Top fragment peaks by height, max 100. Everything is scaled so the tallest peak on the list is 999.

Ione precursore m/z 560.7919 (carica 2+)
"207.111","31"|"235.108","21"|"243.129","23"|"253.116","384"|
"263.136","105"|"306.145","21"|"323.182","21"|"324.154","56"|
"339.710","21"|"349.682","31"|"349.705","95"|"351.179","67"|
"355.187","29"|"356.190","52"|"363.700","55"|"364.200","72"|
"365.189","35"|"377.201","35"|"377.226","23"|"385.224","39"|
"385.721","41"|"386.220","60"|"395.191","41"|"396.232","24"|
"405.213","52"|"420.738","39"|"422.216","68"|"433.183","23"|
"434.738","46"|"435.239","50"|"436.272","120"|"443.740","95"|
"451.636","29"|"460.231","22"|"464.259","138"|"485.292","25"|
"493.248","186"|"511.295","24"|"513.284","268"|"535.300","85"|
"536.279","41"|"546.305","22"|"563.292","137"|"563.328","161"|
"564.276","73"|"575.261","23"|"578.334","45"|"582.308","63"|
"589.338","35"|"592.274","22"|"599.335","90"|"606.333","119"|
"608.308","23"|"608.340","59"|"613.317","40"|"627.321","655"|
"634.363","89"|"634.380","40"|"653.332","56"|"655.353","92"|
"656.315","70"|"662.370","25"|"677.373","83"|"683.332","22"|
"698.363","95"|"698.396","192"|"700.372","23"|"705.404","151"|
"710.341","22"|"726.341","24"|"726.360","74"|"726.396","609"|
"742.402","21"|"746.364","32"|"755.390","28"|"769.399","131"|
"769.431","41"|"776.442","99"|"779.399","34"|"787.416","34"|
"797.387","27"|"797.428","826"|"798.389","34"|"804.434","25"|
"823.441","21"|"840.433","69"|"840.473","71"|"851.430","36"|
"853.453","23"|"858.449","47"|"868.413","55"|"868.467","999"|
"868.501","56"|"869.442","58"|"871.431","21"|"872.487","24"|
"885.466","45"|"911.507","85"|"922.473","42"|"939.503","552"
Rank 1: YVIHNVAAAY (99%)
Molecular formula: C53H77N13O14 | Monoisotopic mass: 1119.5713 Da | Explained intensity: 59% | Backbone bonds with an ion: 7 of 9 | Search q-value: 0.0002 | Neutral mass: 1119.569 Da
Ion assignments:
235.108  y2-18
253.116  y2
263.136  b2
306.145  y3-18
324.154  y3
351.179  internal HNV
355.187  b6-17^2+
356.190  internal NVAA
363.700  b6^2+
395.191  y4
422.216  internal HNVA
434.738  b8^2+
435.239  b8^2+ iso1
464.259  internal VIHN
513.284  b4
608.308  y6
627.321  b5
698.396  a6
726.396  b6
769.431  a7
797.428  b7
840.473  a8
851.430  b8-17
858.449  y8
868.467  b8
911.507  a9
922.473  b9-17
939.503  b9

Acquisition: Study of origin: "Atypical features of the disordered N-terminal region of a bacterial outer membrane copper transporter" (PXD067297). Species sampled: Caulobacter vibrioides NA1000. Sample conditions: strain: NA1000; medium: PYE. The digest was prepared with trypsin. Tandem mass spectra were obtained on timsTOF Pro.